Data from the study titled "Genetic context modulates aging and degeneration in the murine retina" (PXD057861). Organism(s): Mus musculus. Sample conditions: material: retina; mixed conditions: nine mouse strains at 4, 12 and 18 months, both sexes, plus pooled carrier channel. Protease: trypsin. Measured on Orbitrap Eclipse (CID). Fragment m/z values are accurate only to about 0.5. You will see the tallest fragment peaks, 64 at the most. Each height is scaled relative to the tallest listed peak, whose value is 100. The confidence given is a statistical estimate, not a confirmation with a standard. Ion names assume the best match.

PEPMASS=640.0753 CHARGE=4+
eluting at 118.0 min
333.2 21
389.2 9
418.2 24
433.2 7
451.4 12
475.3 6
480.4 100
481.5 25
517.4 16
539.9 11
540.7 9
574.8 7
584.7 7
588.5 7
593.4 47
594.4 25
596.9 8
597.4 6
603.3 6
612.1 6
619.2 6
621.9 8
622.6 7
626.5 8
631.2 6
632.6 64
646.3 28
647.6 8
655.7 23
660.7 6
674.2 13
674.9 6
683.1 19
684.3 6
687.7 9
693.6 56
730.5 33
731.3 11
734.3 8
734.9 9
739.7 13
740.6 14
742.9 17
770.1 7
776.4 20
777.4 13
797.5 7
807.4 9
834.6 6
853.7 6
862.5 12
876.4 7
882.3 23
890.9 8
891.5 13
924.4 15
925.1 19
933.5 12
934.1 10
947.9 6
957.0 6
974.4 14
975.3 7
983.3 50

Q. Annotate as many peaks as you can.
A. 480.4 y4 | 632.6 b9^2+ | 983.3 b16^2+ | 593.4 y5 | 730.5 b11-H2O^2+ | 646.3 b3 | 481.5 y4 isotope | 333.2 y3 | 683.1 b10^2+ | 517.4 b2 | 740.6 y14^2+ | 739.7 b11^2+ | 933.5 b15^2+ | 862.5 y16^2+ | 807.4 y7 | 890.9 y17^2+ | 834.6 b5 | 597.4 y11^2+

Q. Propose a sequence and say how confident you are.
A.
1) [+304.2071]-IVEMGDENATLDGTDVLFTGR - near certain